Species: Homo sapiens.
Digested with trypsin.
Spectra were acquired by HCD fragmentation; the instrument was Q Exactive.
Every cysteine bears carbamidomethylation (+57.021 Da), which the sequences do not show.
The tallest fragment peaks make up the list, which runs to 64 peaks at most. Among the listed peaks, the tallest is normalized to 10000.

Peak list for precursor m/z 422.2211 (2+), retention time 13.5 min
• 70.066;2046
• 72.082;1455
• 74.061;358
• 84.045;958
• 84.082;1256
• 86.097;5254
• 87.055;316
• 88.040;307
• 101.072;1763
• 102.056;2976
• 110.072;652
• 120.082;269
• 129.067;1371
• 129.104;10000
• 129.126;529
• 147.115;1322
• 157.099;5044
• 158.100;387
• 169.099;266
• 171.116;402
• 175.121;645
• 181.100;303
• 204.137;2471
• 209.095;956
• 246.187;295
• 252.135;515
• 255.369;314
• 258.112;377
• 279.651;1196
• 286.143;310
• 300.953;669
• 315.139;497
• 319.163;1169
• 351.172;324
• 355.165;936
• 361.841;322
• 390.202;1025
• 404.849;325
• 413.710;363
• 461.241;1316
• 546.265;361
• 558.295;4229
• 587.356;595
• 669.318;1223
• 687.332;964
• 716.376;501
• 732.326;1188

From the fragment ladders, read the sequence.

With a charge of 2+, the precursor at m/z 422.2211 amounts to 842.428 Da as a neutral molecule.

y ions, from the C-terminus, starting at water plus a proton (19.018):
y1 147.115: +128.097 = K
y2 204.137: +57.022 = G
y3 319.163: +115.026 = D
y4 390.202: +71.039 = A
y5 461.241: +71.039 = A
y6 558.295: +97.054 = P
y7 687.332: +129.037 = E
Remainder from the last y ion to MH+: 156.10 = a mass that would fit R, or G + V

The b ions, taken from the N-terminus, build up from a proton (1.007):
b? 157.099: +156.092 = a mass that would fit R, or G + V
b? 286.143: +129.044 = E

What the steps support is (156.092 Da)EPAADGK; they leave the rest open.

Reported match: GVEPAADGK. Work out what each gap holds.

156.092 = GV (calculated 156.090)
Total: 842.413 Da calculated, 842.428 Da from the precursor.

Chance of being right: 99%
Fragment annotation: y1 (147.115), y2 (204.137), y3 (319.163), y4 (390.202), y5 (461.241), y6 (558.295), y6++ (279.651), y7 (687.332), b2 (157.099), b3 (286.143), a2 (129.104), prec-NH3++ (413.710), internal PA (169.099), internal AAD (258.112), internal PAAD (355.165), imm P (70.066), imm V (72.082), imm E-H2O (84.045), imm K-NH3 (84.082), imm D (88.040), imm E (102.056)